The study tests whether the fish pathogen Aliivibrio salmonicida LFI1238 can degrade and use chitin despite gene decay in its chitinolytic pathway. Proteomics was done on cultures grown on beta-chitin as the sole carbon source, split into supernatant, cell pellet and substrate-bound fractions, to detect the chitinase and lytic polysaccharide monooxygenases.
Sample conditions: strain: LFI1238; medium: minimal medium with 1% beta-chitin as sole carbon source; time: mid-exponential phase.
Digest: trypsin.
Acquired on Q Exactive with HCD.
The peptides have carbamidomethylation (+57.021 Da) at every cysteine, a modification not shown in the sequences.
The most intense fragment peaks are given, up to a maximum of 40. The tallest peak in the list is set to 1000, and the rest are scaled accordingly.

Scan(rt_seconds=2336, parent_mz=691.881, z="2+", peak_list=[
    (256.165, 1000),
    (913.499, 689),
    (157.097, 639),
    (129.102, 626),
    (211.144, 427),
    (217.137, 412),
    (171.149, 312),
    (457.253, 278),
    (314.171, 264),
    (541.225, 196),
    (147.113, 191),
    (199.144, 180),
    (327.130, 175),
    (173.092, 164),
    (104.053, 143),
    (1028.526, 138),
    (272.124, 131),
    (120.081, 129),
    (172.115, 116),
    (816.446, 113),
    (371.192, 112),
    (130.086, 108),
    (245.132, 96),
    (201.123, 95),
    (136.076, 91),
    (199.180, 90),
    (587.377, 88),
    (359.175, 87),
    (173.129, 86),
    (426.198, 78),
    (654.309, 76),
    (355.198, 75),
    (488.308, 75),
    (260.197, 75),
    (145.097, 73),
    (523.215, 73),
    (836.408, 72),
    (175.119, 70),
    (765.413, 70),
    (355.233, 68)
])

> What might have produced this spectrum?
1. GVVVDPGGDVDLLK | firm, 99%

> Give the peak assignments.
a2+ at 129.102, y1-NH3+ at 130.086, y1+ at 147.113, b2+ at 157.097, VV-CO internal at 171.149, VV internal at 199.144, b3+ at 256.165, y2+ at 260.197, GDV internal at 272.124, VVD internal at 314.171, DPGG internal at 327.130, b4+ at 355.233, PGGDV internal at 426.198, y9++ at 457.253, y4+ at 488.308, PGGDVD internal at 541.225, y5+ at 587.377, y8+ at 816.446, y9+ at 913.499, y10+ at 1028.526

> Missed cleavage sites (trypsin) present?
No missed sites.

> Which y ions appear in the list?
y1, y2, y4, y5, y8, y9 and y10.

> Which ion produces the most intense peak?
You are looking at b3+ at m/z 256.165, which corresponds to the first 3 residues (GVV), charge 1+.